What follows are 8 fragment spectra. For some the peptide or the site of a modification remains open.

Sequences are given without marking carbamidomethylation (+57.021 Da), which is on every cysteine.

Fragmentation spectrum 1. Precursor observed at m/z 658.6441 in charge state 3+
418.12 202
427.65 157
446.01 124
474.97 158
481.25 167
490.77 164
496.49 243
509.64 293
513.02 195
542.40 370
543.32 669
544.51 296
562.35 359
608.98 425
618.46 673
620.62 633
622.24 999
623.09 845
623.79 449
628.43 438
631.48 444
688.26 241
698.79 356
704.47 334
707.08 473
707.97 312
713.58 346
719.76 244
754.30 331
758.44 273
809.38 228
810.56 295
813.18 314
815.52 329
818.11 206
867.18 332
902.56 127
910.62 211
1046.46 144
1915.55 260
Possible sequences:
1. (+26)-QSLGHGQHGSGSGQSPSPSR - 85%
Peak annotations: 446.01 is y4, 543.32 is y5, 544.51 is y5 M+1, 608.98 is b13 2+, 620.62 is y13 2+, 713.58 is y15 2+, 758.44 is y7, 810.56 is y17 2+, 815.52 is y8, 867.18 is y18 2+, 902.56 is y9, 910.62 is y19 2+, 1046.46 is y11

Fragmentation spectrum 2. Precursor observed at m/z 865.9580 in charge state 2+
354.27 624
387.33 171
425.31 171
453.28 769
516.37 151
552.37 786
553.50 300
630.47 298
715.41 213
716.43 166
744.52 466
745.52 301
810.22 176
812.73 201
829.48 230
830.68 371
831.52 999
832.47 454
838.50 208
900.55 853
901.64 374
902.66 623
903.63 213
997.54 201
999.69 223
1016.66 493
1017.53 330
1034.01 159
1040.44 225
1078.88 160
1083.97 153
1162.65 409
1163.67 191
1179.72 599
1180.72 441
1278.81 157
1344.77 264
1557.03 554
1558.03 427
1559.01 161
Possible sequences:
1. (+26)-VLDVVYNASNNELVR - 90%
Peak annotations: 354.27 is b3, 387.33 is y3, 425.31 is a4, 453.28 is b4, 516.37 is y4, 552.37 is b5, 553.50 is b5 M+1, 630.47 is y5, 715.41 is b6, 744.52 is y6, 829.48 is b7, 831.52 is y7, 832.47 is y7 M+1, 900.55 is b8, 901.64 is b8 M+1, 902.66 is y8, 903.63 is y8 M+1, 999.69 is y9-NH3, 1016.66 is y9, 1017.53 is y9 M+1, 1162.65 is y10-NH3, 1163.67 is y10-NH3 M+1, 1179.72 is y10, 1180.72 is y10 M+1, 1278.81 is y11, 1344.77 is b12, 1557.03 is b14, 1558.03 is b14 M+1

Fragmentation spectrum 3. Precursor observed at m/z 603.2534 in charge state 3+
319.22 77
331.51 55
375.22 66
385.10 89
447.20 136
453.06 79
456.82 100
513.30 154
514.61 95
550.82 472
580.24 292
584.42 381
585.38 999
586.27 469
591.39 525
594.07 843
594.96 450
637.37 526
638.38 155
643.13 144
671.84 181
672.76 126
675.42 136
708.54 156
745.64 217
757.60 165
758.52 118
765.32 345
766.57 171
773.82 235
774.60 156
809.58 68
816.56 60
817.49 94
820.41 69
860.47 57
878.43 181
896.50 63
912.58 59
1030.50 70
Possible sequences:
1. (ac)-FSSCGGGGGSFGAGGGFGSR - 75%
Peak annotations: 319.22 is y3, 456.82 is y10 2+, 513.30 is b11-H2O 2+, 550.82 is b12 2+, 580.24 is y6, 637.37 is y7, 643.13 is y16 2+ or b15 2+, 671.84 is b16 2+, 708.54 is y8, 745.64 is b17 2+, 757.60 is y18-H2O 2+, 765.32 is y9, 773.82 is b18 2+, 817.49 is b19 2+, 878.43 is b10-H2O, 896.50 is b10, 912.58 is y10

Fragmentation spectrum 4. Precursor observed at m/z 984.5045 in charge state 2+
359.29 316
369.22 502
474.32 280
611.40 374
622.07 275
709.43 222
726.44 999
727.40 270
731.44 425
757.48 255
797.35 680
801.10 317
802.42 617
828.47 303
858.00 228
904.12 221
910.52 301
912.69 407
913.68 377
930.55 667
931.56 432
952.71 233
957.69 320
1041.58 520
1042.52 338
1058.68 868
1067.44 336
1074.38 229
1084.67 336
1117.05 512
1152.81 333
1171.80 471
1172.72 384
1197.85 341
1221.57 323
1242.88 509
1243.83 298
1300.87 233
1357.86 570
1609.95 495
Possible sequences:
1. (+26)-LNDLEDALQQAKEDLAR - 85%
Peak annotations: 359.29 is y3, 369.22 is b3, 474.32 is y4, 611.40 is b5, 622.07 is y11 2+, 709.43 is b6-NH3, 726.44 is b6, 727.40 is b6 M+1, 731.44 is y6, 797.35 is b7, 802.42 is y7, 858.00 is y15 2+, 910.52 is b8, 930.55 is y8, 931.56 is y8 M+1, 1058.68 is y9, 1171.80 is y10, 1172.72 is y10 M+1, 1242.88 is y11, 1243.83 is y11 M+1, 1357.86 is y12, 1609.95 is b14

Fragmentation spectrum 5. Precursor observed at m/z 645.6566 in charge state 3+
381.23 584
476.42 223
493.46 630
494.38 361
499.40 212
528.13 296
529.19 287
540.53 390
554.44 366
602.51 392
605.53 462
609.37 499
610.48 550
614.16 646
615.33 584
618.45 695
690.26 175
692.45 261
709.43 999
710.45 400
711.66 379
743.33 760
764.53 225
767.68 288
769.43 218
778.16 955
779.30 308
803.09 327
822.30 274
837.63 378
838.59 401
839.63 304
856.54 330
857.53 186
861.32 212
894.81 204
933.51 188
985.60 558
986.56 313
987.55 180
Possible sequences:
1. (+26)-TMQNLEIELQSQLSM(ox)K - 75%
Peak annotations: 381.23 is y3, 493.46 is b8 2+, 494.38 is y4, 540.53 is y9 2+, 614.16 is b10 2+, 692.45 is y6-NH3, 709.43 is y6, 710.45 is y6 M+1, 743.33 is b6, 778.16 is b13 2+, 837.63 is y7, 856.54 is b7, 857.53 is b7 M+1, 933.51 is y8-NH3, 985.60 is b8, 986.56 is b8 M+1

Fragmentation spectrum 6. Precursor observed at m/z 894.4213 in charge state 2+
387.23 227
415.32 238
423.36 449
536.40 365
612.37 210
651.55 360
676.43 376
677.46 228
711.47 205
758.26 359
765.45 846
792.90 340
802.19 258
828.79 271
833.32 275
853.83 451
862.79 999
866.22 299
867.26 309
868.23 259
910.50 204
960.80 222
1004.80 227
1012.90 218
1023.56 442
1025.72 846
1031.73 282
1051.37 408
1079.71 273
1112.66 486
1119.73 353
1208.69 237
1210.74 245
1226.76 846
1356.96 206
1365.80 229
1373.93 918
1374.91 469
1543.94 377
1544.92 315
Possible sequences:
1. (ac)-AMGIM(ox)NSFINDIFEK - 60%
2. (ac)-AM(ox)GIMNSFINDIFEK - 10%
Peak annotations, taking the likeliest candidate: 387.23 is a4, 415.32 is b4, 423.36 is y3, 536.40 is y4, 651.55 is y5, 676.43 is b6, 765.45 is y6, 910.50 is b8, 1023.56 is b9, 1025.72 is y8, 1112.66 is y9, 1208.69 is y10-H2O, 1226.76 is y10, 1365.80 is b12, 1373.93 is y11, 1374.91 is y11 M+1, 1543.94 is y13, 1544.92 is y13 M+1

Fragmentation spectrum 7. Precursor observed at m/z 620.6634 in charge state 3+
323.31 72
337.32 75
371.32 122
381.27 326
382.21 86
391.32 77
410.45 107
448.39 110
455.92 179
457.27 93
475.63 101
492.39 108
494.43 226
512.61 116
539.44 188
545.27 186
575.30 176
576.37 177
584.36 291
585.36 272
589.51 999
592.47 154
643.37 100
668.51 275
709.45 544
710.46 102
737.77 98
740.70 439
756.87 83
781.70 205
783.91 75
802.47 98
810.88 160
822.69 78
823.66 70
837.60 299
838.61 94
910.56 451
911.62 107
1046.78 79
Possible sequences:
1. (fo)-VLQGLEIELQSQLSM(ox)K - 80%
Peak annotations: 381.27 is y3, 382.21 is y3 M+1, 391.32 is b7 2+, 455.92 is b8 2+, 494.43 is y4, 512.61 is b9 2+, 539.44 is b5, 576.37 is b10 2+, 668.51 is b6, 709.45 is y6, 710.46 is y6 M+1, 740.70 is b13 2+, 781.70 is b7, 783.91 is b14 2+, 810.88 is y14 2+, 837.60 is y7, 838.61 is y7 M+1, 910.56 is b8, 911.62 is b8 M+1

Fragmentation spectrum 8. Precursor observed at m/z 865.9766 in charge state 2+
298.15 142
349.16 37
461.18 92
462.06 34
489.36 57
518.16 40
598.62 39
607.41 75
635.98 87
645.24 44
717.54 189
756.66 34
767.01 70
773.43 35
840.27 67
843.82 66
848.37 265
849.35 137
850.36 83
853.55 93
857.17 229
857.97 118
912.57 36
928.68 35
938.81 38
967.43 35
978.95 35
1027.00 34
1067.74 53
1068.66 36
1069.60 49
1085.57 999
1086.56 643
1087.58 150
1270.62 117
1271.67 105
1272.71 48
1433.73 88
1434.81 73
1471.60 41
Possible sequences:
1. (fo)-GIVYGKPTNQGVTQLK - 85%
Peak annotations: 298.15 is b3, 461.18 is b4, 462.06 is b4 M+1, 489.36 is y4, 518.16 is b5, 607.41 is y11 2+, 635.98 is y12 2+, 645.24 is y6, 717.54 is y13 2+, 767.01 is y14 2+, 773.43 is y7, 857.17 is prec-H2O 2+, 1069.60 is b10-NH3, 1085.57 is y10, 1270.62 is y12, 1271.67 is y12 M+1, 1433.73 is y13, 1434.81 is y13 M+1, 1471.60 is b14

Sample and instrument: Sample: Arabidopsis thaliana. Protease used: trypsin. Tandem mass spectra were obtained on LTQ Orbitrap Velos. The fragment scans are low resolution (about ±0.5 m/z).